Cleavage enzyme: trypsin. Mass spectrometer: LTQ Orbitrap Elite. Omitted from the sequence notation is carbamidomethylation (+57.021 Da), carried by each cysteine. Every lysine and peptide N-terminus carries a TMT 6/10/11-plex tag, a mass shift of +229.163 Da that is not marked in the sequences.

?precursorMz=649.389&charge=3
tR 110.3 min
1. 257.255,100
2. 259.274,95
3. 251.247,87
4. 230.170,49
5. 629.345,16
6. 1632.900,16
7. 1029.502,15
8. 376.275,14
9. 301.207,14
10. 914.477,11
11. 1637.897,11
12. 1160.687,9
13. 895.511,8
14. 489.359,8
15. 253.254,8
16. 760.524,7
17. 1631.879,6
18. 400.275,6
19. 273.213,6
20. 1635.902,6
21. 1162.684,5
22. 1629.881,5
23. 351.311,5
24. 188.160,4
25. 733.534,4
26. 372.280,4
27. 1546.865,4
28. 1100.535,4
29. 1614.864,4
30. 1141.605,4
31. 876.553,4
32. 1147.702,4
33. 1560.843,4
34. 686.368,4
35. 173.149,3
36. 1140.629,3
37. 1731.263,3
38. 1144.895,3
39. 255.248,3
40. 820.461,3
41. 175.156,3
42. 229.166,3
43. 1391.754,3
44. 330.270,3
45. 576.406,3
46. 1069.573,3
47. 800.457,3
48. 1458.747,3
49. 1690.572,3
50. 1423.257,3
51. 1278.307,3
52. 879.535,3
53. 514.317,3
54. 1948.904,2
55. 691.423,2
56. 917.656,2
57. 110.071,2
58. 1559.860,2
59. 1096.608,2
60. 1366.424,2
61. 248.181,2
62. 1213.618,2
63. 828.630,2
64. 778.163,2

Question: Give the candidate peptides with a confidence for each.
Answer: AVNDGLDDALKK
Confidence: 0.99

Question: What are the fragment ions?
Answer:
- 230.170: whole tag
- 273.213: a1
- 301.207: b1
- 372.280: a2
- 376.275: y1
- 400.275: b2
- 514.317: b3
- 629.345: b4
- 686.368: b5
- 733.534: y2
- 914.477: b7
- 917.656: y4
- 1029.502: b8
- 1100.535: b9
- 1147.702: y6
- 1213.618: b10